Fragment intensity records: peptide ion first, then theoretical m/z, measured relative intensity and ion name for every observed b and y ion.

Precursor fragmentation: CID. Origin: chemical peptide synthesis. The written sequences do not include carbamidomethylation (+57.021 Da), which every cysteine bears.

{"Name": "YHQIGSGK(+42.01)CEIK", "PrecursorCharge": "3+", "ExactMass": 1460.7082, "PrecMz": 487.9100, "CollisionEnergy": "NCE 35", "mz_array": [147.113,260.197,275.139,300.150,301.130,343.666,360.191,372.177,389.239,429.188,432.218,457.230,460.729,517.271,537.245,542.272,549.270,581.300,599.294,601.767,649.830,658.309,686.326,719.376,743.347,776.397,863.429,913.453], "intensity_array": [20,38,15,5,23,6,11,4,34,9,19,32,21,3,5,27,100,3,10,20,78,54,8,18,10,10,4,2], "annotation": ["y1","y2","y4^2+","b5^2+","b2","b6^2+","y5^2+","b7^2+","y3","b3","y7^2+","b8^2+","y8^2+","y9^2+","b9^2+","b4","y4","y10^2+","b5","b10^2+","y11^2+","b11^2+","b6","y5","b7","y6","y7","b8"]}

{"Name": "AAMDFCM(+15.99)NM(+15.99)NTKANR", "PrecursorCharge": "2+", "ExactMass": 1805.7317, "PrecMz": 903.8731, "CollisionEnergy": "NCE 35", "mz_array": [360.199,488.294,589.342,636.268,703.385,709.802,759.796,767.316,832.836,850.420,868.355,964.463,1447.547], "intensity_array": [33,22,22,11,22,100,11,22,22,22,44,22,11], "annotation": ["y3","y4","y5","y10^2+","y6","y11^2+","b13^2+","y12^2+","y13^2+","y7","y14^2+","y8","b12"]}

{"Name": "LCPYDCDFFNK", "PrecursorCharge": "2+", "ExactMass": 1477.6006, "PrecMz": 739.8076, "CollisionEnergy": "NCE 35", "mz_array": [274.122,408.224,534.238,555.293,603.250,649.265,670.320,683.266,809.296,830.350,945.377,1205.493], "intensity_array": [18,1,2,2,48,3,1,5,1,6,4,100], "annotation": ["b2","y3","b4","y4","y9^2+","b5","y5","y10^2+","b6","y6","y7","y9"]}

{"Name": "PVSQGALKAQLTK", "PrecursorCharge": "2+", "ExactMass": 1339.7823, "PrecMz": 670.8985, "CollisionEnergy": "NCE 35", "mz_array": [197.128,248.160,284.160,344.721,361.245,412.219,426.751,465.293,469.241,489.303,490.780,529.322,540.278,547.322,560.340,572.838,597.846,622.372,653.362,688.435,781.457,801.519,852.494,872.556,929.578,980.552,1057.636,1093.636,1144.668,1194.684], "intensity_array": [3,6,8,3,6,9,3,6,6,9,5,8,11,3,24,100,6,14,82,17,8,20,6,11,33,11,6,12,26,6], "annotation": ["b2","y2","b3","y6^2+","y3","b4","b9^2+","y9^2+","b5","y4","b10^2+","y10^2+","b6","b11^2+","y5","y11^2+","b12^2+","y12^2+","b7","y6","b8","y7","b9","y8","y9","b10","y10","b11","y11","b12"]}

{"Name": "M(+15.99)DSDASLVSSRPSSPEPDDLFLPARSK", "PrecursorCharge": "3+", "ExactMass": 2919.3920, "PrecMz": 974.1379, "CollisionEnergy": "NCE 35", "mz_array": [350.102,390.246,409.748,461.283,465.129,466.290,523.803,536.166,558.336,581.317,583.261,623.198,629.843,631.788,671.420,675.304,694.364,718.820,736.282,742.891,767.346,786.407,818.488,829.923,831.867,835.350,878.449,880.394,922.382,931.572,937.907,956.500,995.421,1000.016,1009.414,1043.532,1046.599,1051.963,1093.066,1125.497,1149.608,1161.626,1165.515,1182.039,1193.124,1228.643,1230.565,1258.679,1262.568,1286.156,1329.672,1344.135,1349.600,1387.186,1387.722,1436.632,1484.774,1571.806,1662.728,1755.891,1874.807,1989.834], "intensity_array": [2,2,1,1,5,4,6,3,31,2,2,3,22,6,13,2,3,7,6,9,1,5,21,5,7,15,26,6,7,33,5,54,4,20,3,100,13,8,64,8,34,5,15,9,44,44,5,19,2,25,19,1,3,3,12,7,3,1,5,2,3,1], "annotation": ["b3","y3","y7^2+","y4","b4","y8^2+","y9^2+","b5","y5","y10^2+","b11^2+","b6","y11^2+","b12^2+","y6","b13^2+","y12^2+","b14^2+","b7","y13^2+","b15^2+","y14^2+","y7","y15^2+","b16^2+","b8","y16^2+","b17^2+","b9","y8","b18^2+","y17^2+","b19^2+","y18^2+","b10","y19^2+","y9","b20^2+","y20^2+","b21^2+","y21^2+","y10","b11","b22^2+","y22^2+","y23^2+","b23^2+","y11","b12","y24^2+","y25^2+","b25^2+","b13","y26^2+","y12","b14","y13","y14","b16","y16","b18","b19"]}

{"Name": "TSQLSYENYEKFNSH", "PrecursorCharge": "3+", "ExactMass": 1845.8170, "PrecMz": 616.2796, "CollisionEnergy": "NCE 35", "mz_array": [189.087,317.146,357.152,381.182,430.230,462.714,504.220,517.262,519.736,584.257,665.789,680.325,709.305,765.847,809.368,829.876,873.392], "intensity_array": [2,6,1,2,9,1,3,5,6,15,17,1,100,90,1,62,8], "annotation": ["b2","b3","y3","y6^2+","b4","y7^2+","y4","b5","y8^2+","y9^2+","y10^2+","b6","y11^2+","y12^2+","b7","y13^2+","y14^2+"]}

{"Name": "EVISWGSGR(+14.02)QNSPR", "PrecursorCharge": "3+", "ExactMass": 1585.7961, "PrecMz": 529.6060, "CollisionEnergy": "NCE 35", "mz_array": [229.118,414.725,458.241,473.247,486.752,579.792,614.807,615.314,623.308,679.850], "intensity_array": [2,6,7,2,100,37,3,3,37,17], "annotation": ["b2","y7^2+","y8^2+","y4","y9^2+","y10^2+","b11^2+","b5","y11^2+","y12^2+"]}

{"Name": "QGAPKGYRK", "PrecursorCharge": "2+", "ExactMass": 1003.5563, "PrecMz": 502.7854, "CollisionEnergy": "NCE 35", "mz_array": [257.124,374.727,410.245,429.733,438.756,523.299,748.446], "intensity_array": [8,15,8,100,69,15,23], "annotation": ["b3","y6^2+","y7^2+","b8^2+","y8^2+","y4","y6"]}

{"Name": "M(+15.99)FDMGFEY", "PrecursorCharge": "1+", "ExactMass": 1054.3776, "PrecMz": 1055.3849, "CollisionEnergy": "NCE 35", "mz_array": [410.138,541.179,598.200,646.254,745.268,761.281,874.311], "intensity_array": [7,6,8,7,31,14,100], "annotation": ["b3","b4","b5","y5","b6","y6","b7"]}